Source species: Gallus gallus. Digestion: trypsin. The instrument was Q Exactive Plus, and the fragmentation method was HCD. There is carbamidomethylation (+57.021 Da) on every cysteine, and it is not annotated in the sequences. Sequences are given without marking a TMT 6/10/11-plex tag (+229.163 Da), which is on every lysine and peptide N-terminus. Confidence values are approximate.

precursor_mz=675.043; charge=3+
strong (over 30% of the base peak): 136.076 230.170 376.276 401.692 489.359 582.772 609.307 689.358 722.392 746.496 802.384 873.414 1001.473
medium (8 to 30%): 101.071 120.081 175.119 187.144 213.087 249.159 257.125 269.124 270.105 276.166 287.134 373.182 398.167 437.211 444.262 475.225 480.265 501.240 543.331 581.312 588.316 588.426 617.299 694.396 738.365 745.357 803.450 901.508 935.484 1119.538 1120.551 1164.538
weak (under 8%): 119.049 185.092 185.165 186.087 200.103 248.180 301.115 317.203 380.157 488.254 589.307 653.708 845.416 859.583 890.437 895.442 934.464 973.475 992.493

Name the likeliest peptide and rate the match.
1) EEEQGAQYIASVLK (0.99)

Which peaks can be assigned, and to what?
489.36 y2; 136.08 imm Y; 1001.47 b7; 376.28 y1; 746.50 y5; 230.17 whole tag; 873.41 b6; 802.38 b5; 1164.54 b8; 745.36 b4; 101.07 imm Q; 617.30 b3; 588.43 y3; 257.13 int(QGA); 845.42 a6; 200.10 int(AQ); 859.58 y6; 589.31 a3; 973.48 a7; 488.25 b2; 186.09 int(QG)